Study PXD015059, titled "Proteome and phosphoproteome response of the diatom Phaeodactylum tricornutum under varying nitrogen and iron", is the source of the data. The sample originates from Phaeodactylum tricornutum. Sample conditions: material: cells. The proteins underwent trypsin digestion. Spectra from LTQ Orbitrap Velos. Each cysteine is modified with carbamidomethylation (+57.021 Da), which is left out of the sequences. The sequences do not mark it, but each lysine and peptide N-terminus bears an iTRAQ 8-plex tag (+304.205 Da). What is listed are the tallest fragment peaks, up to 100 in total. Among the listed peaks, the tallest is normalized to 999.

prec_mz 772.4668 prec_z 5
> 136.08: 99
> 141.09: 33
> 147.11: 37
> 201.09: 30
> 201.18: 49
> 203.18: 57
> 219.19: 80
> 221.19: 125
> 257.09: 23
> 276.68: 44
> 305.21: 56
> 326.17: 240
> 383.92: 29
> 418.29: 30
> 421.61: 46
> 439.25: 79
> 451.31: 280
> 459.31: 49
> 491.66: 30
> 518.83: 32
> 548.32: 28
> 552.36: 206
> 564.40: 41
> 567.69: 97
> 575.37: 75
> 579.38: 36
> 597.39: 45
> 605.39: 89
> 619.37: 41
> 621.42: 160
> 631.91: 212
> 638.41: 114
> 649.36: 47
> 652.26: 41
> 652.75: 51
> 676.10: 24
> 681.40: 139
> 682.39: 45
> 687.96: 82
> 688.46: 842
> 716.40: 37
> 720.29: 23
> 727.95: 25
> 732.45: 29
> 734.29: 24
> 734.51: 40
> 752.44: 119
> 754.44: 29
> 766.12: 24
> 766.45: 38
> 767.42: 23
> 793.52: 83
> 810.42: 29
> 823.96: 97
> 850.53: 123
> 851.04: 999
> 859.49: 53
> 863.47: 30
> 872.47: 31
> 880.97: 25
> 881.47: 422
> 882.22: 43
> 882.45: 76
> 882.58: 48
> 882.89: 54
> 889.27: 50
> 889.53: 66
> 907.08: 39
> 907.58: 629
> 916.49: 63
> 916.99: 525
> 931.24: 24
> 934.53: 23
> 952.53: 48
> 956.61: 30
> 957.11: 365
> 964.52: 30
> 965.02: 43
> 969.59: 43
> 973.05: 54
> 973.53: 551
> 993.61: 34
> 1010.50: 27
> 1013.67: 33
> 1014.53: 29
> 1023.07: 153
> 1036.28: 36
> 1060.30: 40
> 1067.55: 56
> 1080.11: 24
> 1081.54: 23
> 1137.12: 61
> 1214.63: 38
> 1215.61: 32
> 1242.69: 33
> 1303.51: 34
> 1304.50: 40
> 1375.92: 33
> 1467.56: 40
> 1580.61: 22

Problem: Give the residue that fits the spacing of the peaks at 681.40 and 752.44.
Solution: A difference of 71.04 is observed; it matches alanine (A), residue mass 71.04.

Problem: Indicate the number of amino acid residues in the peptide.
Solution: It has 24 residues.

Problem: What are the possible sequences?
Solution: LGKEILLPIDIVIADKFDAEAETK (prob. 99%)

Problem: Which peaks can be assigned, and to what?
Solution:
* 851.04 = b10++
* 688.46 = b7++
* 907.58 = b11++
* 973.53 = y12++
* 916.99 = y11++
* 881.47 = y5
* 957.11 = b12++
* 451.31 = y1
* 326.17 = int(PID)
* 631.91 = b6++
* 552.36 = y2
* 1023.07 = y13++
* 681.40 = y3
* 752.44 = y4
* 823.96 = y9++
* 793.52 = b9++
* 439.25 = int(LPID)
* 575.37 = b5++
* 1137.12 = y15++
* 305.21 = whole tag
* 1067.55 = y7
* 952.53 = y6
* 649.36 = y12+++
* 276.68 = y2++
* 882.22 = b16+++
* 969.59 = b18+++
* 965.02 = y12-NH3++
* 619.37 = int(GKE)
* 1214.63 = y8
* 1036.28 = b20+++
* 1375.92 = b7
* 518.83 = b4++
* 872.47 = y10-H2O++
* 863.47 = y5-H2O
* 418.29 = b1
* 201.09 = int(AE)
* 964.52 = y12-H2O++
* 732.45 = int(GKEI)
* 931.24 = b17+++

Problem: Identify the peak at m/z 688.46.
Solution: The m/z 688.46 peak is b7++, meaning the first 7 residues (LGKEILL), charge 2+.

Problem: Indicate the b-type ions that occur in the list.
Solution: b1, b4, b5, b6, b7, b9, b10, b11, b12, b16, b17, b18 and b20.

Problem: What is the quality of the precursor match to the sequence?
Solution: theoretical_mz=772.4641; error=+3.5 ppm.

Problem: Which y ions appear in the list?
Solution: y1, y2, y3, y4, y5, y6, y7, y8, y9, y11, y12, y13 and y15.